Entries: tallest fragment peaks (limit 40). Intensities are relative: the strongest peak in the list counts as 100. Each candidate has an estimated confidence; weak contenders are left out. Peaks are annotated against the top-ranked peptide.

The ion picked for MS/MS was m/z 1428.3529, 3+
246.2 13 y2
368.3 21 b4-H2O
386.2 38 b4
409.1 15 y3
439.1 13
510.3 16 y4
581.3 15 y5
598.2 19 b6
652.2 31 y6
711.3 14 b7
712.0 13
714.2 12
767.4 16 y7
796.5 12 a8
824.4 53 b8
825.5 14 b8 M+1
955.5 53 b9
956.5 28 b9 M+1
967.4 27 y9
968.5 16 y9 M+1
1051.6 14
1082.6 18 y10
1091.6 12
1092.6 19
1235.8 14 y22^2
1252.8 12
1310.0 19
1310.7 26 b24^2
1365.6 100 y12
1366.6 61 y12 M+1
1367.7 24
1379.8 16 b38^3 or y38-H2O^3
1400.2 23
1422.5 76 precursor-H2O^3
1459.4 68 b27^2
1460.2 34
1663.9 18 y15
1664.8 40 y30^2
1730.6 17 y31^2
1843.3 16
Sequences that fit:
1) KGVTPDIIMPTGN(deam)EETETGEKFEDNALPWDSIDAATYVK, toss-up, 50%
2) KGVTPDIIMPTGNEETETGEKFEDNALPWDSIDAATYVK at M+1, long shot, 30%
3) something unlisted, long shot, 20%

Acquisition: Digestion was done with trypsin. Tandem mass spectra were obtained on Orbitrap Fusion by means of HCD fragmentation. Expect fragment mass errors of up to 0.5 m/z.